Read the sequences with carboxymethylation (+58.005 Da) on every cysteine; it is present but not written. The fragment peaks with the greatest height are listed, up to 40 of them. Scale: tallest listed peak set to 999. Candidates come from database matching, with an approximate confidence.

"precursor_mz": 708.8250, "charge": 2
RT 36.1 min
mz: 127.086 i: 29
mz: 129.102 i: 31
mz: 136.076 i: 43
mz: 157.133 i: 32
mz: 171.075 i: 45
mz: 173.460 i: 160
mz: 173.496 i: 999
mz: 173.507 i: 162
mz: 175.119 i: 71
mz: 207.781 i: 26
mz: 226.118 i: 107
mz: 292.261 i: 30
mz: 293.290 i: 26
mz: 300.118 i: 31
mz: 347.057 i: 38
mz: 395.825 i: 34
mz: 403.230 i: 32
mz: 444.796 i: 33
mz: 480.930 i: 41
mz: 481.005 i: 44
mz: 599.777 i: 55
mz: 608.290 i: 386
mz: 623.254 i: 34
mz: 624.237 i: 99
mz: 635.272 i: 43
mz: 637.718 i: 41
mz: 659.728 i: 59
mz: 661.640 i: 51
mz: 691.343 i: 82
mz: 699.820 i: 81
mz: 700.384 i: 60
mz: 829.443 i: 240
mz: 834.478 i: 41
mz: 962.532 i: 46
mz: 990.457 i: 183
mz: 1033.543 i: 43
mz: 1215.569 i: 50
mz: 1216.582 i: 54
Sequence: NSPQCPESIEVR
Match confidence: fairly confident
PTMs: only the fixed ones
Molecular formula: C57H93N17O23S
Calculated mass: 1415.6351 Da
Mass error: +0.2 ppm
Explained intensity: 31%
Observed mass: 1415.635 Da
Ions assigned: 608.29 -> y10 2+ | 829.44 -> y7 | 990.46 -> y8 | 699.82 -> prec-H2O 2+ | 175.12 -> y1 | 599.78 -> y10-NH3 2+ | 1216.58 -> y10 isotope | 1215.57 -> y10 | 403.23 -> y3

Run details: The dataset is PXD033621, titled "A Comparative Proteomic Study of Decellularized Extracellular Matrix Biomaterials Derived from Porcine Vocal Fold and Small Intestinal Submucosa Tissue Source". Species: Sus scrofa. Experimental condition: material: vocal fold; treatment: decellularized. Enzyme: trypsin. Spectra were acquired on Orbitrap Fusion.